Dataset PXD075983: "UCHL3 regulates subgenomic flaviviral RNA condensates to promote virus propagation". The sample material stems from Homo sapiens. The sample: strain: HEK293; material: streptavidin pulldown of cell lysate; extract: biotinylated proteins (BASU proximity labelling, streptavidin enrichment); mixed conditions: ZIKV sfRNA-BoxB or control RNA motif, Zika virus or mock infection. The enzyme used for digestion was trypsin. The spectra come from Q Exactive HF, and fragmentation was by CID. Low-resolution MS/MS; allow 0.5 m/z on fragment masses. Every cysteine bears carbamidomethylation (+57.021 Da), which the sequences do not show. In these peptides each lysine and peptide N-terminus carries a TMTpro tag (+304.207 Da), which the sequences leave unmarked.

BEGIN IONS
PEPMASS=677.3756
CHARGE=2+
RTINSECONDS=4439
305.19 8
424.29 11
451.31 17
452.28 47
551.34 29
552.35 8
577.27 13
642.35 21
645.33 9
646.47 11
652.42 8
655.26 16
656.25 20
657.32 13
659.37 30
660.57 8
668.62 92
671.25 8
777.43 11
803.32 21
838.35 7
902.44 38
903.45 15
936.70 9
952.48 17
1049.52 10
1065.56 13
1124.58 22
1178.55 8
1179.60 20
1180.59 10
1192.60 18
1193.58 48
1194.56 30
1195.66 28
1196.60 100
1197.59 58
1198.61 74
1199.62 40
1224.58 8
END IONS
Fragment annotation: y7 (803.32), y8 +V (902.44), b1 +F (452.28), b2 +V (551.34), b5 +EGT (838.35), b6 +N (952.48), b7 +I (1065.56), b8 +N (1179.60), y6-H2O (656.25), a1 (424.29), a3 (652.42), precursor-H2O(2+) (668.62), b2 13C (552.35), y8 13C (903.45), b8 13C (1180.59)
Interpretation: FVEGTNINR
Confidence: confident, 99%
Formula: C53[13C]7H97N15[15N]2O18
Monoisotopic mass: 1352.7373 Da
Mass error: -0.5 ppm
Backbone bonds with an ion: 6 of 8
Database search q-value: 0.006
From protein: Kinesin-like protein KIF18A (KIF18A, Q8NI77)